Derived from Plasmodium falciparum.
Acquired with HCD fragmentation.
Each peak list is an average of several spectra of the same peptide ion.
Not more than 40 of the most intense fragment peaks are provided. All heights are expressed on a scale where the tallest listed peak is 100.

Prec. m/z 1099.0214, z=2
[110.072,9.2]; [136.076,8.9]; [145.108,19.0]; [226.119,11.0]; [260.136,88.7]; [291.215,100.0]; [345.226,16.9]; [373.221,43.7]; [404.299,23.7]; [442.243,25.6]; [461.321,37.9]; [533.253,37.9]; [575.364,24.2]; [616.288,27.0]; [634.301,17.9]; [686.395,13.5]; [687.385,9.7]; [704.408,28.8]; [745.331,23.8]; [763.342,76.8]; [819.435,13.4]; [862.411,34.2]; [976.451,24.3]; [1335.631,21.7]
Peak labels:
145.11 cleaved tag
260.14 b1+
291.22 y1+
345.23 a2+
373.22 b2+
404.30 y2+
461.32 y3+
533.25 b3+
575.36 y4+
616.29 b4-H2O+
634.30 b4+
686.40 y5-H2O+
687.39 y5-NH3+
704.41 y5+
745.33 b5-H2O+
763.34 b5+
819.44 y6+
862.41 b6+
976.45 b7+
1335.63 y10+
Plausible peptides:
1) (itraq4)-DIC(cam)TEVNLEC(cam)DENGIK(itraq4): 99%
Modified residues: an iTRAQ 4-plex tag on the N-terminus, carbamidomethylation on C3, carbamidomethylation on C10 and an iTRAQ 4-plex tag on K16
Chemical formula: C84[13C]6H149N23[15N]2O34S2
Bond coverage: 13 of 15
Protein: Proliferating cell nuclear antigen 2 (PCNA2, Q7KQJ9)
Organism: Plasmodium falciparum
Order taken from the database: L8-C10